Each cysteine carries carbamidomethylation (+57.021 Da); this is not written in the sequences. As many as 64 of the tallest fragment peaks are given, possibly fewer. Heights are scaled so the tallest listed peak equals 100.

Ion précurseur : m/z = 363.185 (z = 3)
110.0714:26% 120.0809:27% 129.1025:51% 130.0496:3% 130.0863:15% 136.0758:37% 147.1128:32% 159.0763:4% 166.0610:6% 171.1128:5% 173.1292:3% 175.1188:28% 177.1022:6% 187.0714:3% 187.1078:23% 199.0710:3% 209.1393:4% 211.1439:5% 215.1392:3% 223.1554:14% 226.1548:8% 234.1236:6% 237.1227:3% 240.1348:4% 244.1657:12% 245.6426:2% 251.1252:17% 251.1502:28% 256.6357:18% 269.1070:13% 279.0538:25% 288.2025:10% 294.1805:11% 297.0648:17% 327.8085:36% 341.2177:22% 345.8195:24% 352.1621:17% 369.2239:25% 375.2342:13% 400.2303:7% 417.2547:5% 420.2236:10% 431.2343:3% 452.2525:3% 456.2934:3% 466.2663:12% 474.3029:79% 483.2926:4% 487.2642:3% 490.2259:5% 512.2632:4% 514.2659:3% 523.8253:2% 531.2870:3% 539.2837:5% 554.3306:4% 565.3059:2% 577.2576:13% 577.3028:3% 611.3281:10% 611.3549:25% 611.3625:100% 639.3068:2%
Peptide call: KQYESGTFK
Certainty: 0.95
Also possible: none found
Chemical formula: C49H74N12O16
Bonds covered: 5 of 8
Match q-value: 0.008
Measured neutral mass: 1086.533 Da
Order taken from the database: K1-Y3, G6-T7
Peaks accounted for: [(147.1128, "y1+"), (294.1805, "y2+"), (452.2525, "y4+"), (539.2837, "y5+"), (420.2236, "b3+"), (129.1025, "y1-H2O+"), (130.0863, "y1-NH3+"), (240.1348, "b2-NH3+"), (120.0809, "b2-H2O++"), (136.0758, "Y immonium")]

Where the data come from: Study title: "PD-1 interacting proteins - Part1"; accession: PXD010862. Species sampled: Mus musculus. Recorded for this sample: material: CD4+ effector T cells; extract: Strep-Tactin affinity purification of PD-1 complexes. The digestion used trypsin. The measurements were made on Orbitrap Fusion Lumos. Note that fragments of known charge are reported as if singly charged.